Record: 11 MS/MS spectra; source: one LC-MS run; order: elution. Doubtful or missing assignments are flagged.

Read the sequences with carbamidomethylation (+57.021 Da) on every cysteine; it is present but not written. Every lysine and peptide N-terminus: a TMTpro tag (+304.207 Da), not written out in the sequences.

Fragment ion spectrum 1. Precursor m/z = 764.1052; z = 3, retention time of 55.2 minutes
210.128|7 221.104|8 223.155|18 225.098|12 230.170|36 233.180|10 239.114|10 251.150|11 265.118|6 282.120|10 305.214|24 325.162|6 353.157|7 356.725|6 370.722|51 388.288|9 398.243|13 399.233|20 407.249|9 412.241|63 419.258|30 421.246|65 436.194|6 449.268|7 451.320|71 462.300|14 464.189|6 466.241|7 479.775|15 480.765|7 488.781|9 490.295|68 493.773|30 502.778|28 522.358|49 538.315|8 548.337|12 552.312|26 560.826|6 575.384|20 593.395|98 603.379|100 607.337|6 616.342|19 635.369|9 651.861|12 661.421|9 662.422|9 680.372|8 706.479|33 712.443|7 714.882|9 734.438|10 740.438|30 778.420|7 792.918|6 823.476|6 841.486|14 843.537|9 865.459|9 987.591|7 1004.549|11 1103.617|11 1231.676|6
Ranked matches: {"NAIHTYVQAGSHIAAK via the M+1 peak": 0.99}
Elemental formula: C90[13C]14H167N25[15N]4O28
Bonds covered: 15 of 15
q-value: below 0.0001
Protein's organism: Rattus norvegicus
Precursor neutral mass: 2289.294 Da (M+1 peak)
Fragment matches:
b3: 603.379
y3: 593.395
y1: 451.320
b2: 490.295
b5^2: 421.246
b5-H2O^2: 412.241
b4^2: 370.722
y2: 522.358
y4: 706.479
b4: 740.438
b1: 419.258
b6-H2O^2: 493.773
b6^2: 502.778
b7^2: 552.312
intact tag: 305.214
a3: 575.384
b8^2: 616.342
int IH-CO: 223.155
b5: 841.486
a2: 462.300
b9^2: 651.861
int SH: 225.098
b7: 1103.617
int IH: 251.150
b6: 1004.549
int HT: 239.114
int GSH: 282.120
b11-H2O^2: 714.882
y5: 843.537
int HT-H2O: 221.104
b10^2: 680.372
a4: 712.443
y7: 987.591
int AGSH: 353.157
int TY: 265.118
b5-H2O: 823.476
b8: 1231.676
b8-H2O^2: 607.337

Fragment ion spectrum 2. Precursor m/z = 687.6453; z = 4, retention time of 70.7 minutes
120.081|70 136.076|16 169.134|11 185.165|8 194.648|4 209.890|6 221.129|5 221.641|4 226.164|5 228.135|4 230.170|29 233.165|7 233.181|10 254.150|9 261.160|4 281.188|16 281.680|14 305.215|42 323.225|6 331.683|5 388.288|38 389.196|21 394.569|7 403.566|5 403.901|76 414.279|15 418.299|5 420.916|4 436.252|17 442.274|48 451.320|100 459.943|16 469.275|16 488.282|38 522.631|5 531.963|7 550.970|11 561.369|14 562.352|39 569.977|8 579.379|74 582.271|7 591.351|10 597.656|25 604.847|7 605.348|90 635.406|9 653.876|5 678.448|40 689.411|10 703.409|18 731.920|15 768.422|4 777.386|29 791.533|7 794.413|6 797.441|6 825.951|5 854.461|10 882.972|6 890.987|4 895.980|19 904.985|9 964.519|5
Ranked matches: {"HYGDKPVGMGGTFLVQK via the M+1 peak": 0.99}
Elemental formula: C107[13C]21H203N25[15N]6O32S
Bonds covered: 15 of 16
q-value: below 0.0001
Precursor neutral mass: 2746.552 Da (M+1 peak)
Fragment matches:
y1: 451.320
b5^3: 403.901
y2: 579.379
imm. F: 120.081
b1: 442.274
intact tag: 305.215
y3: 678.448
y2-NH3: 562.352
b8^3: 488.282
b4: 777.386
b4^2: 389.196
b12-H2O^2: 895.980
b7^2: 703.409
b6^3: 436.252
b7^3: 469.275
imm. Y: 136.076
a1: 414.279
b8^2: 731.920
y2-H2O: 561.369
y2-NH3^2: 281.680
b10^3: 550.970
b11^2: 854.461
int PVG: 254.150
b12^2: 904.985
b11^3: 569.977
b9^3: 531.963
y4: 791.533
int FL-CO: 233.165
b9^2: 797.441
b10^2: 825.951
b3^2: 331.683
y1^2: 226.164
b6^2: 653.876
int FL: 261.160
b1^2: 221.641
int YGDK: 768.422
int VQ: 228.135

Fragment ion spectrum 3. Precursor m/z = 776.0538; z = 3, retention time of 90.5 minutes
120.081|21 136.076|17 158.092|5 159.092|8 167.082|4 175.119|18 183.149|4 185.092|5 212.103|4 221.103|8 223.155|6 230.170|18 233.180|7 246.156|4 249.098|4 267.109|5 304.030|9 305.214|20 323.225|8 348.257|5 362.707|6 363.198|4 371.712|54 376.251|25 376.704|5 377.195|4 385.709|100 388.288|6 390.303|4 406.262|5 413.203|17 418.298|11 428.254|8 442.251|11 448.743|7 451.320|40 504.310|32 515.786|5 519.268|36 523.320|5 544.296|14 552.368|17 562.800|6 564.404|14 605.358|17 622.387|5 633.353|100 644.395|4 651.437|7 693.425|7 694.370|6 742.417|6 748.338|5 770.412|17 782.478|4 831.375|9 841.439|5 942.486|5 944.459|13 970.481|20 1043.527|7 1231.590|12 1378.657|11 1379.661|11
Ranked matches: {"AQEHIFGMVLM(ox)NDWSAR via the M+1 peak": 0.65, "AQEHIFGM(ox)VLMNDWSAR via the M+1 peak": 0.35}
Same sequence; the site is what is uncertain.
Protein's organism: Rattus norvegicus
Precursor neutral mass: 2325.140 Da (M+1 peak)
Fragment matches under the best match:
b4^2: 385.709
b3: 633.353
y4: 519.268
b2: 504.310
b1: 376.251
imm. F: 120.081
intact tag: 305.214
y1: 175.119
a3: 605.358
b4: 770.412
b7^2: 544.296
y8-CH4SO: 944.459
y11-CH4SO: 1231.590
y12-CH4SO iso1: 1379.661
y12-CH4SO: 1378.657
b5^2: 442.251
y7-CH4SO: 831.375
imm. W: 159.092
y9-CH4SO: 1043.527
a4: 742.417
y1-NH3: 158.092
b6^2: 515.786
y6: 748.338
b4-H2O^2: 376.704
a1: 348.257
int EH: 267.109
y2: 246.156
b4-NH3^2: 377.195
int EH-H2O: 249.098

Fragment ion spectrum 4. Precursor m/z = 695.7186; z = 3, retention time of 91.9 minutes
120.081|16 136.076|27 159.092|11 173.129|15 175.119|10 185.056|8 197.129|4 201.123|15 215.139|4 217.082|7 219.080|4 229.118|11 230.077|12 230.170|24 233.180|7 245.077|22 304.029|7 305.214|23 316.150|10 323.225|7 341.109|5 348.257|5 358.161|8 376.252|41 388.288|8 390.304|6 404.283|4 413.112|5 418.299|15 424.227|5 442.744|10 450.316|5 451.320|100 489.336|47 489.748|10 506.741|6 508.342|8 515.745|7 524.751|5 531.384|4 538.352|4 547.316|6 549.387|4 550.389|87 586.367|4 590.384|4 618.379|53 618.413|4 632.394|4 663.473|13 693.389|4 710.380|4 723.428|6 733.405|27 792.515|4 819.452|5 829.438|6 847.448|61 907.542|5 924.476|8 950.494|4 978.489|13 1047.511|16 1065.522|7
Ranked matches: {"ALEN(deam)NMSLDEIVK": 0.98}
Elemental formula: C78[13C]14H155N17[15N]4O30S
Bonds covered: 12 of 12
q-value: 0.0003
Protein's organism: Rattus norvegicus
Precursor neutral mass: 2084.134 Da
Fragment matches:
y1: 451.320
y2: 550.389
b5: 847.448
b3: 618.379
b2: 489.336
b1: 376.252
b4: 733.405
intact tag: 305.214
int EN(deam): 245.077
b7-H2O: 1047.511
int SL: 201.123
int SL-CO: 173.129
y3: 663.473
b6: 978.489
int N(deam)N: 230.077
int LD: 229.118
int SLD: 316.150
int LEN(deam): 358.161
b7: 1065.522
int EN(deam)-CO: 217.082
b5-H2O: 829.438
a1: 348.257
y5: 907.542
a5: 819.452
a3: 590.384
a6: 950.494
y4: 792.515
int MS: 219.080

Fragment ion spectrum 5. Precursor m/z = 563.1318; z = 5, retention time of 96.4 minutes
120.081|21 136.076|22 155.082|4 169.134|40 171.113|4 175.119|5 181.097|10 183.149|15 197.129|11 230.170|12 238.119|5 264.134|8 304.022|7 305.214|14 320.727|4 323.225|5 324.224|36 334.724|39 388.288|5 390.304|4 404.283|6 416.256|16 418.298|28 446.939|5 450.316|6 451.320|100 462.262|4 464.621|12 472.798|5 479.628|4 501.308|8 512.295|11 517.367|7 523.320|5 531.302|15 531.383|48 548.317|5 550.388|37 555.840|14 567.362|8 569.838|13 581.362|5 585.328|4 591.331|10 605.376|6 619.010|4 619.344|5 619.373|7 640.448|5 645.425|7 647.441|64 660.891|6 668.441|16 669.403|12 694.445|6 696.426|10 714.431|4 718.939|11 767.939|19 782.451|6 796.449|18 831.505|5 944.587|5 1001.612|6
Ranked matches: {"LLHYLGHVM(ox)VNGPTTPIPVK via the M+1 peak": 0.95}
Elemental formula: C118[13C]14H214N28[15N]4O32S
Bonds covered: 12 of 19
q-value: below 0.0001
Protein's organism: Rattus norvegicus
Precursor neutral mass: 2810.623 Da (M+1 peak)
Fragment matches:
y1: 451.320
y3: 647.441
b2: 531.383
int PV-CO: 169.134
b3^2: 334.724
y2: 550.388
y3^2: 324.224
b1: 418.298
imm. Y: 136.076
b3: 668.441
b4^2: 416.256
intact tag: 305.214
b7^2: 569.838
int PV: 197.129
b6^2: 501.308
b8^2: 619.373
b6: 1001.612
b5: 944.587
a3: 640.448
b4: 831.505
b5^2: 472.798
a1: 390.304
int LG: 171.113
b9^3: 462.262
int GP: 155.082

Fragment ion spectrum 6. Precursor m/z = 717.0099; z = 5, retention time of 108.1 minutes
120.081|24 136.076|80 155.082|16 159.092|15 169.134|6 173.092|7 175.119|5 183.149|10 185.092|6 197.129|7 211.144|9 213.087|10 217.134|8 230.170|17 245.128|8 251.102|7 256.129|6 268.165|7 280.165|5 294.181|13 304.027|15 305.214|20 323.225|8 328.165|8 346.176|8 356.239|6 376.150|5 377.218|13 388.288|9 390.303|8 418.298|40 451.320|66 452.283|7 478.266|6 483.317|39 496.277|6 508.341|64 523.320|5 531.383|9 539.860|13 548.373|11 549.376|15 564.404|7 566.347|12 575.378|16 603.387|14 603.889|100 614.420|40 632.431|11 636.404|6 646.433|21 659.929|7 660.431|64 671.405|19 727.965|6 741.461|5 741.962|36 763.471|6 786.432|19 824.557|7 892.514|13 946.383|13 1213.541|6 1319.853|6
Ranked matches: {"KIDIAGIYPPVTTPFTATAEVDYGK via the M+1 peak": 0.90}
Elemental formula: C148[13C]21H266N30[15N]6O47
Bonds covered: 10 of 24
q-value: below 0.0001
Protein's organism: Rattus norvegicus
Precursor neutral mass: 3580.013 Da (M+1 peak)
Fragment matches:
b6^2: 603.889
imm. Y: 136.076
y1: 451.320
b7^2: 660.431
y2: 508.341
b3^2: 483.317
b8^2: 741.962
imm. F: 120.081
intact tag: 305.214
y4: 786.432
y3: 671.405
b5^2: 575.378
int TA-H2O: 155.082
int PPV: 294.181
b4^2: 539.860
int PF-CO: 217.134
int TPF-H2O: 328.165
int PF: 245.128
int TPF: 346.176
int PV: 197.129
int TA: 173.092
int PV-CO: 169.134
int PPVTT: 496.277
b7: 1319.853

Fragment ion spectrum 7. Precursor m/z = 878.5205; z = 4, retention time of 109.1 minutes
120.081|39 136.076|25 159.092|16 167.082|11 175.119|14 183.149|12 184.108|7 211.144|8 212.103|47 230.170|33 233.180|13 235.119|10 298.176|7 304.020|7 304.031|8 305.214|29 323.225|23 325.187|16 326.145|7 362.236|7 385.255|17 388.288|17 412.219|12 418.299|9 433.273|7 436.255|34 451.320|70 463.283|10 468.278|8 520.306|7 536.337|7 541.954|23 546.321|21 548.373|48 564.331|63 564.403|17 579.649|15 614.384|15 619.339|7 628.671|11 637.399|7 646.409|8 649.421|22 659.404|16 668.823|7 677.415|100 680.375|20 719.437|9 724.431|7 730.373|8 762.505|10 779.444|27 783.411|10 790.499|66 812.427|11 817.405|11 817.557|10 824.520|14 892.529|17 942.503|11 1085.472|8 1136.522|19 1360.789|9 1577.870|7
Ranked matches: {"GTTLIPNLSSVLKDETVWEKPLR via the M+2 peak": 0.85, "none of these": 0.15}
Elemental formula: C141[13C]21H269N33[15N]6O45
Bonds covered: 8 of 22
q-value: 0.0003
Precursor neutral mass: 3510.053 Da (M+2 peak)
Fragment matches:
b4: 677.415
b5: 790.499
b3: 564.331
intact tag: 305.214
a4: 649.421
b3-H2O: 546.321
y3: 385.255
imm. W: 159.092
int IPN: 325.187
b4-H2O: 659.404
y1: 175.119
int PNLS: 412.219
a5: 762.505
y4: 817.557
b2: 463.283
b1: 362.236
a3: 536.337

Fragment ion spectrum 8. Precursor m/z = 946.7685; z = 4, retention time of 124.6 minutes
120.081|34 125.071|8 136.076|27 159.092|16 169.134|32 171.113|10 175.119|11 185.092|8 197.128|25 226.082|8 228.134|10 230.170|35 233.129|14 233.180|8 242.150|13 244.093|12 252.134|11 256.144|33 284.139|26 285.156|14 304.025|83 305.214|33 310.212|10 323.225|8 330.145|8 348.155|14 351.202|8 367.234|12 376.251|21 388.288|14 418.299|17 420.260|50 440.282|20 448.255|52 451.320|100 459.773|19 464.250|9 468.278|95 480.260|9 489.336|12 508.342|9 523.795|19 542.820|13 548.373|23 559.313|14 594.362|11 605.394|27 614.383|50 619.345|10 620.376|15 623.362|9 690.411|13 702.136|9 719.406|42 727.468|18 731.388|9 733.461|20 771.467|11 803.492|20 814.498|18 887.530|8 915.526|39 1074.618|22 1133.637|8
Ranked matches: {"YPPGPVPWPVLGNLLQVDLSNM(ox)PYSLYK via the M+2 peak": 0.50, "YPPGPVPWPVLGN(deam)LLQVDLSNM(ox)PYSLYK via the M+1 peak": 0.20, "YPPGPVPWPVLGNLLQVDLSN(deam)M(ox)PYSLYK via the M+1 peak": 0.15, "none of these": 0.15}
Either deamidation, or the instrument picked a heavier isotope.
Precursor neutral mass: 3783.045 Da (M+2 peak)
Fragment matches under the best match:
y1: 451.320
b1: 468.278
int PPGPV: 448.255
y2: 614.383
b4: 719.406
b6: 915.526
intact tag: 305.214
imm. Y: 136.076
y6: 1074.618
a1: 440.282
y4: 814.498
y3: 727.468
imm. W: 159.092
int PYS: 348.155
int LGN: 285.156
int PVLG: 367.234
int PPG: 252.134
int PVLGNL: 594.362
int PVL: 310.212
int PVPW: 480.260
int PGPV: 351.202
a6: 887.530
int PYS-H2O: 330.145

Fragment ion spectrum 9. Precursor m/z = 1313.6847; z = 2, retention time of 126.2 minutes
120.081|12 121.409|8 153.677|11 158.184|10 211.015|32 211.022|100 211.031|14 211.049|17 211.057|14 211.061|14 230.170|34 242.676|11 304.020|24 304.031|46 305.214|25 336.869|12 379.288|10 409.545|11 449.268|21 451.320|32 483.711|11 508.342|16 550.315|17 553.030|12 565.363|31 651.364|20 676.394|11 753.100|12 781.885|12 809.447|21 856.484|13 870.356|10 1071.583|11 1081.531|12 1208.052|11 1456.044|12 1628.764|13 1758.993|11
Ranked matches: {"SGTTWMSEILDMIYQGGK via the M+1 peak": 0.90}
Elemental formula: C104[13C]14H187N23[15N]4O35S2
Bonds covered: 7 of 17
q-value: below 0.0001
Protein's organism: Rattus norvegicus
Precursor neutral mass: 2625.355 Da (M+1 peak)
Fragment matches:
y1: 451.320
y3: 565.363
intact tag: 305.214
b2: 449.268
b4: 651.364
b3: 550.315
y2: 508.342
y5: 856.484
y4-NH3: 676.394

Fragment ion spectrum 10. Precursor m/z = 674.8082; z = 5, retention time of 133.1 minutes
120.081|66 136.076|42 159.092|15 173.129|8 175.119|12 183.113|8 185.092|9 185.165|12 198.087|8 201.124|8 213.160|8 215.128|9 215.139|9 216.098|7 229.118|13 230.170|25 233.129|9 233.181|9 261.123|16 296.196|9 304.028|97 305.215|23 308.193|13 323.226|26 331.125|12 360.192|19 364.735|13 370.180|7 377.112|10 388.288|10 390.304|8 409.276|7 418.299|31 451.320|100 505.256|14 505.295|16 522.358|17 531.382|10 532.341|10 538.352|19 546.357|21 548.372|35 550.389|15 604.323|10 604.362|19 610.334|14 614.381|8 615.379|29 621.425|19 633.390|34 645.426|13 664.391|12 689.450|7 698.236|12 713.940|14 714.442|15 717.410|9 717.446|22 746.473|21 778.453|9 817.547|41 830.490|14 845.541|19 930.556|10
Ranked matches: {"LQSLVESQDLVISLLPYVLHPVVAK via the M+1 peak": 0.90}
Elemental formula: C145[13C]14H264N32[15N]4O42
Bonds covered: 10 of 24
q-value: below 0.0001
Precursor neutral mass: 3369.005 Da (M+1 peak)
Fragment matches:
y1: 451.320
imm. Y: 136.076
y5: 817.547
b3: 633.390
b1: 418.299
b3-H2O: 615.379
intact tag: 305.215
b4: 746.473
b2: 546.357
int PYV: 360.192
b5: 845.541
y3: 621.425
y2: 522.358
y10^2 iso1: 714.442
y10^2: 713.940
int PYVLH: 610.334
int SQD: 331.125
int PVV: 296.196
a1: 390.304
y5^2: 409.276

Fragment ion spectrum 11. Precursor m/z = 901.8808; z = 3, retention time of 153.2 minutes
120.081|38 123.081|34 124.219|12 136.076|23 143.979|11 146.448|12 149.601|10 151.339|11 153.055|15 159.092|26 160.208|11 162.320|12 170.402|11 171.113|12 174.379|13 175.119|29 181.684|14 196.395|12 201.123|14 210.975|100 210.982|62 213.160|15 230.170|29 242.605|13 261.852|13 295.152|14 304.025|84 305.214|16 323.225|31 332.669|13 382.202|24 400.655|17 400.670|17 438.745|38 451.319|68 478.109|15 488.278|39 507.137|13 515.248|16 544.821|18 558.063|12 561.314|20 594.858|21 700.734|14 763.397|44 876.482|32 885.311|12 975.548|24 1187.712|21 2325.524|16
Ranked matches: {"M(ox)DPVLVLVLTLSSLLLLSLWR via the M+2 peak": 0.90}
Elemental formula: C121[13C]7H218N26[15N]2O32S
Bonds covered: 6 of 20
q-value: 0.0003
Protein's organism: Rattus norvegicus
Precursor neutral mass: 2702.621 Da (M+2 peak)
Fragment matches:
b4: 763.397
b5: 876.482
y1: 175.119
imm. W: 159.092
b6: 975.548
b8: 1187.712
y4: 561.314
intact tag: 305.214

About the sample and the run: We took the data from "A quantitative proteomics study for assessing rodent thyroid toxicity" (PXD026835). Sample organism: Rattus norvegicus. Conditions of this sample: strain: Wistar (RjHan:WI), male; material: liver; fraction: 1. Protease: trypsin. Tandem mass spectra were obtained on Q Exactive HF by means of HCD fragmentation.